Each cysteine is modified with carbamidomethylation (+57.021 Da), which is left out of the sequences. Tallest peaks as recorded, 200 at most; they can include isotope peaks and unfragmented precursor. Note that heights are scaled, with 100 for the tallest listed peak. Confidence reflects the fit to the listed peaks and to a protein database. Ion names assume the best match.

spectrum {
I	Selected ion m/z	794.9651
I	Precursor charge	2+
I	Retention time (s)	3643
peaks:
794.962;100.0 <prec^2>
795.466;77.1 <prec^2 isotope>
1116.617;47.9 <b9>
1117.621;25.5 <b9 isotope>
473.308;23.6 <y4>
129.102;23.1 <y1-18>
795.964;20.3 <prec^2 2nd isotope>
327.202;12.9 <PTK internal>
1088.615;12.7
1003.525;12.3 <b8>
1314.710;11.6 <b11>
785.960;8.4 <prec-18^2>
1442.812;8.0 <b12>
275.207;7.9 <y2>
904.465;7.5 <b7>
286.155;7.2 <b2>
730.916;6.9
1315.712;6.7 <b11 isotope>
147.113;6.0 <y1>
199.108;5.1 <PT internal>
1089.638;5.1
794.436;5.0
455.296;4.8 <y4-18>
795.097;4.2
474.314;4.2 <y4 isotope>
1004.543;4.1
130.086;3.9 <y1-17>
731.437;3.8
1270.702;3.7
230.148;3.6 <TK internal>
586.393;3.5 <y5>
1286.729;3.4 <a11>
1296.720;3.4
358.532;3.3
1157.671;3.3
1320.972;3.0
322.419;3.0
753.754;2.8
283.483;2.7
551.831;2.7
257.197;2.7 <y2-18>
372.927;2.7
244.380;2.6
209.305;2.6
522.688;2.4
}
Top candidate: VWIYRGEVLPTKK, 99%
Modified residues: none | Elemental formula: C76H121N19O18 | Precursor error: +1.2 ppm | Backbone bonds with an ion: 6 of 12 | Protein match: Small ribosomal subunit protein uS3 (rpsC, A0ABM5M3U0) | Position in protein: 199-211 | Order not shown by the fragments: V1-W2, I3-E7, P10-T11

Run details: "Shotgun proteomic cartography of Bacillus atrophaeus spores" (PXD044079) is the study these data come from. Sample source (organism): Bacillus atrophaeus ATCC 9372. Shotgun proteomics was used to catalogue the proteome of Bacillus atrophaeus spores, a biological indicator used to test decontamination procedures. Four spore protein samples were analysed. Experimental condition: strain: ATCC 9372; material: spores; extract: SDS-PAGE single band, trypsin digest. The proteins underwent trypsin digestion. The instrument used was Q Exactive HF.